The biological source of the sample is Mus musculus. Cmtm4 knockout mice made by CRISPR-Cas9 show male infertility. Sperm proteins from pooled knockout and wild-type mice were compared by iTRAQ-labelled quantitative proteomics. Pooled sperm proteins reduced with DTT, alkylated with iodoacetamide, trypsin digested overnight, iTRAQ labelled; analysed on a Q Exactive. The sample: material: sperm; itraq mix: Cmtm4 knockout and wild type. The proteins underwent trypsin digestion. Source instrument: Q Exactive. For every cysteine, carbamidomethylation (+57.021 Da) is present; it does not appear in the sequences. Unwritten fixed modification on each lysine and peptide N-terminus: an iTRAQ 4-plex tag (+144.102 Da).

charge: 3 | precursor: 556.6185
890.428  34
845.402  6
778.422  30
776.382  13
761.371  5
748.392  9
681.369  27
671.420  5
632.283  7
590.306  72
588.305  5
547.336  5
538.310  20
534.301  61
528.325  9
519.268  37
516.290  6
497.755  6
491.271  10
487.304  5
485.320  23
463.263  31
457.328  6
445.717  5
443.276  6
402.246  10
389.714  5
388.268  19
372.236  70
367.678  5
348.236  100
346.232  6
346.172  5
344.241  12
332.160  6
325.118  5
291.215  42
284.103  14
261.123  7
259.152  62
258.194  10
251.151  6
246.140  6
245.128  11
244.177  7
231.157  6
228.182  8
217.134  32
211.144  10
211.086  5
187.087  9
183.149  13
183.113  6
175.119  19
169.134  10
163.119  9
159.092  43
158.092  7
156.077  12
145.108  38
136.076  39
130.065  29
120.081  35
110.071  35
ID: NPYAWNPFADGK, probability 0.99
Formula: C73[13C]6H110N18[15N]2O20 | Calculated mass: 1666.8347 Da | Share of listed intensity explained: 63% | Backbone bonds with an ion: 10 of 11 | From protein: Phospholipid-transporting ATPase IK (Atp8b3, Q6UQ17) | Position in protein: 442-453 | Order not fixed by the main ion series: P2-Y3
Peak identities: 120.081 = imm(F), 136.076 = imm(Y), 145.108 = tag ion, 159.092 = imm(W), 217.134 = internal PF-CO, 231.157 = a1, 245.128 = internal PF, 259.152 = b1, 261.123 = internal PY, 291.215 = y1, 332.160 = internal PYA, 348.236 = y2, 389.714 = y6^2+, 463.263 = y3, 491.271 = a3, 516.290 = y4-H2O, 519.268 = b3, 534.301 = y4, 590.306 = b4, 632.283 = internal PYAWN, 681.369 = y5, 748.392 = a5, 776.382 = b5, 778.422 = y6, 890.428 = b6